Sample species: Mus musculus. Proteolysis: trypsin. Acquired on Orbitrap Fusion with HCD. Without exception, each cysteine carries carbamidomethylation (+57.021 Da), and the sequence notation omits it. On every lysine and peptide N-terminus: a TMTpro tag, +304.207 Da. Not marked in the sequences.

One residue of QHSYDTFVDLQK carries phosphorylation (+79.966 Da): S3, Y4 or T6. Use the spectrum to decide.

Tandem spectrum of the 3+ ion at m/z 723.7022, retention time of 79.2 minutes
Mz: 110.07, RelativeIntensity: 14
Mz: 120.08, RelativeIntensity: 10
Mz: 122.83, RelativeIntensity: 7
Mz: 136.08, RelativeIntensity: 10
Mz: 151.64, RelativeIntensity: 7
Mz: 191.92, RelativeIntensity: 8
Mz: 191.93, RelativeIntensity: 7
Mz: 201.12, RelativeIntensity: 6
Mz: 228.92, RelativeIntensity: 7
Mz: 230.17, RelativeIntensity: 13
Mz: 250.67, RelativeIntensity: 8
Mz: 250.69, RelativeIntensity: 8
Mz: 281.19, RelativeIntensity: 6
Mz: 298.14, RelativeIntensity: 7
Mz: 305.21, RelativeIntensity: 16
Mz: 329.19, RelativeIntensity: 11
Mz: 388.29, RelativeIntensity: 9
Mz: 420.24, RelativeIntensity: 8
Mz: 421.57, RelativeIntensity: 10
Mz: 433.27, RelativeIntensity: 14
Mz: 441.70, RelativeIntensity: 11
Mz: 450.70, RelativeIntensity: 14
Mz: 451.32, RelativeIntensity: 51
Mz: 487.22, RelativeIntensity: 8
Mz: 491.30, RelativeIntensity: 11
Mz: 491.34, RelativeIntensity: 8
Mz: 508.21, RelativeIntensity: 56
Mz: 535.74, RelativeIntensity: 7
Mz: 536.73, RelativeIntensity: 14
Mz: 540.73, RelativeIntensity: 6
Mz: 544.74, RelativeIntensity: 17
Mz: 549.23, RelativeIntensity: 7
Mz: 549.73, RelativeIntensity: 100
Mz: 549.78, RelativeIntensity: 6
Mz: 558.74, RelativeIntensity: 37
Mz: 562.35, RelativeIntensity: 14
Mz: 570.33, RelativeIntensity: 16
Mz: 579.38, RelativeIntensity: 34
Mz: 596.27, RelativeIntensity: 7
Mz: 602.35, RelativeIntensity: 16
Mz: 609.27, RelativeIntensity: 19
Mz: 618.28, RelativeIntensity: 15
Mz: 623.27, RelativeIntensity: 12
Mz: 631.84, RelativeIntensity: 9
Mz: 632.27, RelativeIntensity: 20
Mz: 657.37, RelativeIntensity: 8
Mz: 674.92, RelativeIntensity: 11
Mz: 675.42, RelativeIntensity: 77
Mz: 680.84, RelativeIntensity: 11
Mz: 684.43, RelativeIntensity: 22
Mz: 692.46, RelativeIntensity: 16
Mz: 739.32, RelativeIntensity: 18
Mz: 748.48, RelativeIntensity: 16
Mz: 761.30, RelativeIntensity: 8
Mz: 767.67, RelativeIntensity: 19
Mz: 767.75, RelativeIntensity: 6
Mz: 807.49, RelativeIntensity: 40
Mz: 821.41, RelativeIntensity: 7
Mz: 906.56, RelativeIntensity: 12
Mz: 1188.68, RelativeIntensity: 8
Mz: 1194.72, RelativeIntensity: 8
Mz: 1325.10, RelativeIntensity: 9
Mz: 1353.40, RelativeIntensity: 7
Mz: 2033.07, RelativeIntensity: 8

Site assignment: Y4 (QHSY[+79.9663]DTFVDLQK). ion(s): b3^2 at 329.19 and b3 at 657.37 | fits: Y4 | does not fit: S3. Putting the modification on Y4 matches b4^2 at 450.70 and b5^2 at 508.21; putting it on T6 does not.

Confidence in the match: secure
Peak identities: 110.07 (imm H), 120.08 (imm F), 136.08 (imm Y), 305.21 (cleaved tag), 329.19 (b3^2), 433.27 (b1), 441.70 (b4-H2O^2), 450.70 (b4^2), 451.32 (y1), 508.21 (b5^2), 549.73 (b6-H2O^2), 558.74 (b6^2), 562.35 (y2-NH3), 570.33 (b2), 579.38 (y2), 623.27 (b7-H2O^2), 632.27 (b7^2), 657.37 (b3), 692.46 (y3), 739.32 (b9^2), 807.49 (y4), 906.56 (y5)